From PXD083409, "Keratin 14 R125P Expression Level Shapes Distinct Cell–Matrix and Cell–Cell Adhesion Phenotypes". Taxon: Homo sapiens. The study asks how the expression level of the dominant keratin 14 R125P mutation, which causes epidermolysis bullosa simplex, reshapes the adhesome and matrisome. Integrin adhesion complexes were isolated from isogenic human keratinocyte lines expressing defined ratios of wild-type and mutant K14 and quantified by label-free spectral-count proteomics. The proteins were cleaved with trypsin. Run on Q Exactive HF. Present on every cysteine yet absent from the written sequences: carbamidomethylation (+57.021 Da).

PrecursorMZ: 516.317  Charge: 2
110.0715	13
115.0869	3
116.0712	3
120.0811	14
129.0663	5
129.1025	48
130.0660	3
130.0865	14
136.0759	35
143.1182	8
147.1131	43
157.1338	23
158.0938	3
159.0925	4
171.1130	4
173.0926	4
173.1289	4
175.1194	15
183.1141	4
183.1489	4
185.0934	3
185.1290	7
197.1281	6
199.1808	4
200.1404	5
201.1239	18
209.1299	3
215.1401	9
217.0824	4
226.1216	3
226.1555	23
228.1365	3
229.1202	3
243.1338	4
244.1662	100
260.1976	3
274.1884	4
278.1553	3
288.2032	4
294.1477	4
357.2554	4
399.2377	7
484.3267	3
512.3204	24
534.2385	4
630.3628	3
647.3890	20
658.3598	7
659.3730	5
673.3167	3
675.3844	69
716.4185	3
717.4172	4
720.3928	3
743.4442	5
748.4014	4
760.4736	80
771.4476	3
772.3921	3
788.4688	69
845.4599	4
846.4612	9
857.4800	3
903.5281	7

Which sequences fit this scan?
LLERYIPK
Certainty: 0.90

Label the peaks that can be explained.
  147.1131 y1
  244.1662 y2
  512.3204 b4
  675.3844 b5
  788.4688 b6
  129.1025 y1-H2O
  130.0865 y1-NH3
  226.1555 y2-H2O
  658.3598 b5-NH3
  771.4476 b6-NH3
  199.1808 a2
  484.3267 a4
  647.3890 a5
  760.4736 a6
  215.1401 int. LE-CO
  243.1338 int. LE
  399.2377 int. LER
  136.0759 immonium Y